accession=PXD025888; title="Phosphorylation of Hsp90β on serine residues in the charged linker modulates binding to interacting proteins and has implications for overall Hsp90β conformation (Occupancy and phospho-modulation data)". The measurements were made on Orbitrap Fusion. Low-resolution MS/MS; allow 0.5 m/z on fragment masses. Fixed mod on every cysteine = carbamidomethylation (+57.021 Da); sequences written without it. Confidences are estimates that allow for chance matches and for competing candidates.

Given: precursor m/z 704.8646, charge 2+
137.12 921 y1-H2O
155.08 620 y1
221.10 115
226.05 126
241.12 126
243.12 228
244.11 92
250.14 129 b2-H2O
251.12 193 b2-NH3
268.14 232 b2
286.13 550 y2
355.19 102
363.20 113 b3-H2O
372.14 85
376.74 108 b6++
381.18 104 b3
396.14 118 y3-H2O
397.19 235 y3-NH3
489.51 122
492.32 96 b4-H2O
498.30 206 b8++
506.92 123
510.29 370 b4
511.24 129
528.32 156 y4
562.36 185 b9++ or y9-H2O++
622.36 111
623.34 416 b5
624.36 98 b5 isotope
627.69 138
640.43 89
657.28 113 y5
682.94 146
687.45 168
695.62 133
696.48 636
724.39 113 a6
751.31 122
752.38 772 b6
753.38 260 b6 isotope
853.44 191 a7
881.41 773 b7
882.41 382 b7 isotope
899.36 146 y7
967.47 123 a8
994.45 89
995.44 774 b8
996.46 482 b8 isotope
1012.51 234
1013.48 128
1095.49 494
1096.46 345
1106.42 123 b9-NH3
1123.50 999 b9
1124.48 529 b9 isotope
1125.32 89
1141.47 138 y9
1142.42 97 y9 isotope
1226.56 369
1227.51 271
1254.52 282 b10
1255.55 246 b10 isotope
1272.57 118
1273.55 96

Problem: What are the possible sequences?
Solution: TR(+10)LELEENQMK(+8) (0.99)

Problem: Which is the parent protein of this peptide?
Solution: ATP-binding cassette sub-family F member 2 (ABCF2, Q9UG63), residues 316 to 326.

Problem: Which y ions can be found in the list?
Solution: y1, y2, y4, y5, y7 and y9.